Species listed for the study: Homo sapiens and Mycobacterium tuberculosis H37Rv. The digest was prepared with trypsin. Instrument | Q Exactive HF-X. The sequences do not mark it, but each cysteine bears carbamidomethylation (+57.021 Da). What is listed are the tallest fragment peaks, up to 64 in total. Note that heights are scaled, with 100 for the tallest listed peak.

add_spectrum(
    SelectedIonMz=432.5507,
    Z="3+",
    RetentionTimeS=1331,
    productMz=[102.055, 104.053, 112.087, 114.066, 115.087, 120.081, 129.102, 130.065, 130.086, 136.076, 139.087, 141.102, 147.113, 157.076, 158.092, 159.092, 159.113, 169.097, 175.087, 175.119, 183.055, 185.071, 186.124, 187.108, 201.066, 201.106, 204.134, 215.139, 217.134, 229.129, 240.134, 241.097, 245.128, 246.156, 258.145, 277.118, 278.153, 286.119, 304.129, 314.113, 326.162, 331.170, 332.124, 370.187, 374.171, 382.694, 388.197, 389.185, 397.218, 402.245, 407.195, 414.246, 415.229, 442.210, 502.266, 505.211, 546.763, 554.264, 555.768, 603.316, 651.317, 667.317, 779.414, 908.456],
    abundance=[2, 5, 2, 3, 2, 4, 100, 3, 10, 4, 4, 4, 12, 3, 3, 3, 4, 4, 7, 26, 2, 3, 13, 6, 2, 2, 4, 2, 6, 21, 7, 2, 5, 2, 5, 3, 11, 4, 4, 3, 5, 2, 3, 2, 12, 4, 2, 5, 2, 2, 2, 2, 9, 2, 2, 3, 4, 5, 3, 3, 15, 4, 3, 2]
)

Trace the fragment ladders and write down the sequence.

The precursor has m/z 432.5507 and charge 3+, which gives a neutral mass of 1294.630 Da.

With water plus a proton (19.018) as the starting point, the y ladder from the C-terminus reads:
y1 147.113: +128.095 = K
y2 278.153: +131.040 = M
y3 407.195: +129.042 = E
y4 554.264: +147.069 = F
y5 651.317: +97.053 = P
y6 779.414: +128.097 = K
y7 908.456: +129.042 = E
How far from the last y ion to MH+? 387.18 = an unassigned stretch

b ions: N-terminus first, starting mass one proton (1.007):
b2 186.124: +185.117 = possibly G + K
b? 388.197: +202.073 = possibly A + M, or D + S

These steps get as far as (185.117 Da)(202.073 Da)EKPFEMK, leaving the gaps open.

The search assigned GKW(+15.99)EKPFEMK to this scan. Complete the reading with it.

185.117: GK, 185.116 by calculation
202.073: W(+15.99), 202.074 by calculation
Whole peptide: calculated 1294.638 Da, measured 1294.630.

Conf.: 0.90
Explained peaks:
immonium E 102.06
immonium M 104.05
immonium F 120.08
y1-H2O 129.10
y1-NH3 130.09
y1 147.11
immonium W 159.09
b2-NH3 169.10
b2 186.12
y2 278.15
y5 2+ 326.16
b3-H2O 370.19
PFE internal 374.17
b3 388.20
y3-H2O 389.19
y3 407.20
EKPF internal 502.27
PFEM internal 505.21
y8-H2O 2+ 546.76
y4 554.26
y8 2+ 555.77
y5 651.32
y6 779.41
y7 908.46